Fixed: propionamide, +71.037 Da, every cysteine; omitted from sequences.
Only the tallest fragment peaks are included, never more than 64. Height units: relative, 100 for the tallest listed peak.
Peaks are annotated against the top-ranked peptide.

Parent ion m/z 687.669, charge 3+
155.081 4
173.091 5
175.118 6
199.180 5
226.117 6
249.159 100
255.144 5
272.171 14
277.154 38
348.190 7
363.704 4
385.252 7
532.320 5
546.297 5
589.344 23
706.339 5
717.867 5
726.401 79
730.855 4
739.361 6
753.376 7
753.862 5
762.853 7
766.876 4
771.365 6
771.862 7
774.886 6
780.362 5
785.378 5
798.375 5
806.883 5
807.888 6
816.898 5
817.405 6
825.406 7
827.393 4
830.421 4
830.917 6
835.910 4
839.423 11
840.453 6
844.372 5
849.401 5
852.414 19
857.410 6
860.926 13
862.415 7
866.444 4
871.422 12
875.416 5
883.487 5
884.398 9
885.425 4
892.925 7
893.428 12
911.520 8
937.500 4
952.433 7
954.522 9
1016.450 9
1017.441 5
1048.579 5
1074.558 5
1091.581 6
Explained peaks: 175.118 (y1 +R); 272.171 (y2 +P); 385.252 (y3 +L); 532.320 (y4 +F); 589.344 (y5 +G); 726.401 (y6 +H); 363.704 (y6²⁺); 883.487 (y7 +R[Deamidated]); 954.522 (y8 +A); 1091.581 (y9 +H); 546.297 (y9²⁺); 771.365 (y13²⁺); 806.883 (y14²⁺ +A); 857.410 (y15²⁺ +T); 892.925 (y16²⁺ +A); 277.154 (b2 +YL); 348.190 (b3 +A); 255.144 (y2-NH3); 937.500 (y8-NH3); 1074.558 (y9-NH3); 739.361 (y13-CH4SO²⁺); 762.853 (y13-NH3²⁺); 774.886 (y14-CH4SO²⁺); 798.375 (y14-NH3²⁺); 825.406 (y15-CH4SO²⁺); 860.926 (y16-CH4SO²⁺); 249.159 (a2); 155.081 (internal-AT-H2O); 173.091 (internal-AT); 771.862 (y13²⁺+i); 893.428 (y16²⁺+i)
Putative peptide: YLATASTM[Oxidation]DHAR[Deamidated]HGFLPR, probability 90%
Mods: oxidation on M8 and citrullination on R12; Matched intensity: 67%; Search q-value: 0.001; Protein's organism: Homo sapiens; Measured neutral mass: 2059.985 Da

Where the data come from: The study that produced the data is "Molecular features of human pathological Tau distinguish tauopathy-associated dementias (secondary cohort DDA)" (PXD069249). The origin of the sample is Homo sapiens. Sample details: material: brain tissue, Brodmann area 39; extract: sarkosyl-insoluble fraction; clinical group: progressive supranuclear palsy. The digest was prepared with trypsin. Recorded with HCD fragmentation (instrument: Q Exactive HF).